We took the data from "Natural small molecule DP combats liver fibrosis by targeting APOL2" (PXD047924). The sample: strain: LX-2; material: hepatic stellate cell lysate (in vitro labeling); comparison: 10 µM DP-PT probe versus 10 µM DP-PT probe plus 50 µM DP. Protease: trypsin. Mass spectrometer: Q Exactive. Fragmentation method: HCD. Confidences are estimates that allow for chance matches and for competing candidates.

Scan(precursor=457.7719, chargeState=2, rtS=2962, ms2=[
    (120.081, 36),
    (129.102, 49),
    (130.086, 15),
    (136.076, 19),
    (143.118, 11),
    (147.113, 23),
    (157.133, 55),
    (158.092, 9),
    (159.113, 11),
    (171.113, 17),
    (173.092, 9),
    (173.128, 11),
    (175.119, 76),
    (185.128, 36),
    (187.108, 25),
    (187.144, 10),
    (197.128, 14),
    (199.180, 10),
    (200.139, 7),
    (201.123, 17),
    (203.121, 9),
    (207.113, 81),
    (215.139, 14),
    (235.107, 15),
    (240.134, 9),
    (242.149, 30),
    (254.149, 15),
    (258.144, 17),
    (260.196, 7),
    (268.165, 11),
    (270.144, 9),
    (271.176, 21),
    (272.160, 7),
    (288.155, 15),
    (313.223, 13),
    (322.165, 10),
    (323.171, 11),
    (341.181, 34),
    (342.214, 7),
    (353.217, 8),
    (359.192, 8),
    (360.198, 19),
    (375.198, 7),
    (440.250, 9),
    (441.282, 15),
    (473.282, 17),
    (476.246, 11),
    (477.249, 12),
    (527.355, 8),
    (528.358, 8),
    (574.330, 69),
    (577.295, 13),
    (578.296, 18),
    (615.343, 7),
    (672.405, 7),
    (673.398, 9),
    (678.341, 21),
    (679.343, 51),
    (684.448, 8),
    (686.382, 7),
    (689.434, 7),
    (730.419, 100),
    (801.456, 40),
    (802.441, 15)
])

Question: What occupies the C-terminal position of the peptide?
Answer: The residue is arginine (R).

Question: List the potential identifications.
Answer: LAGVTLGQR (99%)

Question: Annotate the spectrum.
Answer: a2 at 157.133; y1-NH3 at 158.092; y1 at 175.119; b2 at 185.128; GVT-H2O internal at 240.134; b3 at 242.149; TLG-H2O internal at 254.149; GVT internal at 258.144; TLG internal at 272.160; y3 at 360.198; y4 at 473.282; y5 at 574.330; y6 at 673.398; y7 at 730.419; y8 at 801.456

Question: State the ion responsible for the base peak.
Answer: m/z: 730.419 | Ion: y7 | Description: the last 7 residues (GVTLGQR), charge 1+

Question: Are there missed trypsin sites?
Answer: Count: 0.